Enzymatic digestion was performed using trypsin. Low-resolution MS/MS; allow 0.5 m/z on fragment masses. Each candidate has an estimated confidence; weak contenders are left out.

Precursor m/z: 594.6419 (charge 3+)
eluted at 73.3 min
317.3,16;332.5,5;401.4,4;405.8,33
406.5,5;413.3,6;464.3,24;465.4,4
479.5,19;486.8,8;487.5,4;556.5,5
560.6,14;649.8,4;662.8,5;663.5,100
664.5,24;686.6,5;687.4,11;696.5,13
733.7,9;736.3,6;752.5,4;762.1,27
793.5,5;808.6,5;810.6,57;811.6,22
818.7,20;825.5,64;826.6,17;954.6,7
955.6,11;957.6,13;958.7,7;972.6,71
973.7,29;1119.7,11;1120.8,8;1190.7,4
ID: LPELNEEFFAQFGIK (0.99)
Mods: none; Formula: C85H124N18O24; Intensity explained: 92%; Cleavages seen: 9 of 14; Observed mass: 1780.904 Da
Peak identities: 663.5 y6, 972.6 b8, 825.5 b7, 810.6 y7, 405.8 y7^2, 973.7 b8 isotope, 762.1 b13^2, 464.3 y4, 664.5 y6 isotope, 811.6 y7 isotope, 818.7 b14^2, 479.5 y8^2, 826.6 b7 isotope, 317.3 y3, 560.6 b9^2, 957.6 y8, 696.5 b6, 955.6 b8-17, 1119.7 b9, 733.7 b12^2, 486.8 b8^2, 1120.8 b9 isotope, 954.6 b8-18, 958.7 y8 isotope, 413.3 b7^2, 793.5 y7-17, 332.5 y6^2, 465.4 y4 isotope, 1190.7 b10